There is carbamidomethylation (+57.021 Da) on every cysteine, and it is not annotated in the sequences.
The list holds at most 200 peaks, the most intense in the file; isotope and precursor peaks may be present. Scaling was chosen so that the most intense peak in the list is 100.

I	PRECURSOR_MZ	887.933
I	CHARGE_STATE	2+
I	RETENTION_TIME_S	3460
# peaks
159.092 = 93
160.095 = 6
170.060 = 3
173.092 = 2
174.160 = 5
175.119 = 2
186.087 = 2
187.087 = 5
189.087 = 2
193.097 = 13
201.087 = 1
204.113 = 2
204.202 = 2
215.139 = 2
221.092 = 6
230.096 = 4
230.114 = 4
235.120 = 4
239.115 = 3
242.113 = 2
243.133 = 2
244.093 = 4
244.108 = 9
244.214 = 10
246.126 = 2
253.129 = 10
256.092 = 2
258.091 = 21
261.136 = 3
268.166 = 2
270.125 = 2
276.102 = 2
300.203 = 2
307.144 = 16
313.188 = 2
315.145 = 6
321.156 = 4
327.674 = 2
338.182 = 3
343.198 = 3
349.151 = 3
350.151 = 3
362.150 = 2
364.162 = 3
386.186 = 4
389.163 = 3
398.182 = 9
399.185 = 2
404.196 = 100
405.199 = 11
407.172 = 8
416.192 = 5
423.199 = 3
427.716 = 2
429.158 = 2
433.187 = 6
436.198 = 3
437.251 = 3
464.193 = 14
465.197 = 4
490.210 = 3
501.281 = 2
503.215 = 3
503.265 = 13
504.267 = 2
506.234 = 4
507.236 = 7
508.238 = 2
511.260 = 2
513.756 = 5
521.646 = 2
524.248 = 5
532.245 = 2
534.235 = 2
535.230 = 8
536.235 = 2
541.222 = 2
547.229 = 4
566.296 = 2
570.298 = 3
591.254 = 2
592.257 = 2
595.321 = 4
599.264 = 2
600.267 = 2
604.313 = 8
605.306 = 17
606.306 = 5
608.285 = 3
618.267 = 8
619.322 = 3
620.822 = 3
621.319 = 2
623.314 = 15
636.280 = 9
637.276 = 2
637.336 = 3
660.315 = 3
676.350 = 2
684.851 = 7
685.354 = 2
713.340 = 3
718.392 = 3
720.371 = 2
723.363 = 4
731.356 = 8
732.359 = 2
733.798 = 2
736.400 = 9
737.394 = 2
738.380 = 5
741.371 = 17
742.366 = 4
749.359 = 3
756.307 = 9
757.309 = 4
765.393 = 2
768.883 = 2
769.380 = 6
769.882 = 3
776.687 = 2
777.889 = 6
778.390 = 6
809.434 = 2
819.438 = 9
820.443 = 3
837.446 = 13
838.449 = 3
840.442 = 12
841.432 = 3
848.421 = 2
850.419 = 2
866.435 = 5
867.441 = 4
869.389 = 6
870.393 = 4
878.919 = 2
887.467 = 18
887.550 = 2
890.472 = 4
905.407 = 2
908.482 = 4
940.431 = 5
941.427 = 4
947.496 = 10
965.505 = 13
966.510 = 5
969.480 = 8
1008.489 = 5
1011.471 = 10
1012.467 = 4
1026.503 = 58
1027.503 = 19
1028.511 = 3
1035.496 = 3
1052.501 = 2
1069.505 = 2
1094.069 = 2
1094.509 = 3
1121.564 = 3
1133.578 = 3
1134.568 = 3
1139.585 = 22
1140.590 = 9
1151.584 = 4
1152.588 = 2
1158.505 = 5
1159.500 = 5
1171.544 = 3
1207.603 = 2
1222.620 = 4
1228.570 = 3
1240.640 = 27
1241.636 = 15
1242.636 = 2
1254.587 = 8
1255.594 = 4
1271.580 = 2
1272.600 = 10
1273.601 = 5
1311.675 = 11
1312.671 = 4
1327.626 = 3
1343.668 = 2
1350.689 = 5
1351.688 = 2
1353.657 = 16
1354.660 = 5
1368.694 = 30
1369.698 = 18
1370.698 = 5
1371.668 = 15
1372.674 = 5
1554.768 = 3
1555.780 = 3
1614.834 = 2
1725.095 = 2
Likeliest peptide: GYWGATIGEVHTVPCK
Posterior probability: 99%
Also possible: -
Modified residues: only the fixed ones
Elemental formula: C80H119N21O23S
Monoisotopic mass: 1773.8508 Da
Intensity explained: 66%
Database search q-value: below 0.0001
Protein match: Small ribosomal subunit protein uS5 (EHI_020280, C4M7U0)
Residues: 144-159
Protein's organism: Entamoeba histolytica
Precursor neutral mass: 1773.851 Da
Residues the ladder does not order: G1-Y2, C15-K16
Peak labels: {"404.196": "y3", "159.092": "imm(W)", "1026.503": "y9", "1368.694": "y13", "1240.640": "y11", "1139.585": "y10", "258.091": "int PC", "1027.503": "y9 M+1", "1369.698": "y13 M+1", "741.371": "y6", "307.144": "y2", "1353.657": "b13-18", "1241.636": "y11 M+1", "1371.668": "b13", "464.193": "b4", "503.265": "y4", "193.097": "a2", "840.442": "y7", "405.199": "y3 M+1", "1311.675": "y12", "1272.600": "b12", "636.280": "b6", "1140.590": "y10 M+1", "244.108": "int WG", "969.480": "y8", "604.313": "y5", "407.172": "b3", "618.267": "b6-18", "1254.587": "b12-18", "731.356": "b7-18", "535.230": "b5", "507.236": "a5", "684.851": "y13^2+", "315.145": "int WGA", "160.095": "imm(W) M+1", "777.889": "y14^2+", "221.092": "b2", "769.380": "y14-17^2+", "778.390": "y14^2+ M+1", "1273.601": "b12 M+1", "1008.489": "y9-18", "1372.674": "b13 M+1", "513.756": "y9^2+", "1354.660": "b13-18 M+1", "1370.698": "y13 M+2", "1350.689": "y13-18", "416.192": "int WGAT", "230.096": "int PC-28", "465.197": "b4 M+1", "230.114": "int GAT", "723.363": "y6-18", "1312.671": "y12 M+1", "386.186": "y3-18", "1222.620": "y11-18", "1255.594": "b12-18 M+1", "1554.768": "y14", "1028.511": "y9 M+2", "1171.544": "b11", "350.151": "int YW", "769.882": "y14-17^2+ M+1", "343.198": "int GATI", "436.198": "a4", "423.199": "int GEVH", "749.359": "b7", "620.822": "y11^2+", "338.182": "int VHT", "1555.780": "y14 M+1", "437.251": "int VHTV", "389.163": "b3-18", "608.285": "a6", "239.115": "int HT", "570.298": "y10^2+", "621.319": "y11^2+ M+1", "1343.668": "a13", "1242.636": "y11 M+2", "732.359": "b7-18 M+1", "508.238": "a5 M+1", "215.139": "int TI", "685.354": "y13^2+ M+1", "1351.688": "y13-18 M+1", "536.235": "b5 M+1", "173.092": "int AT", "504.267": "y4 M+1", "768.883": "y14-18^2+", "850.419": "y15-18^2+"}

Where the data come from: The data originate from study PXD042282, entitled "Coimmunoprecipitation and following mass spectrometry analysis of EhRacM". This one is from Entamoeba histolytica HM-1:IMSS. Conditions of this sample: strain: HM-1:IMSS; material: trophozoites; genotype: empty vector (pEhEx-HA mock); treatment: DSP crosslinking; medium: BIS medium; extract: anti-HA co-immunoprecipitation eluate. For digestion, trypsin was used. For these measurements the instrument was Orbitrap Fusion Lumos.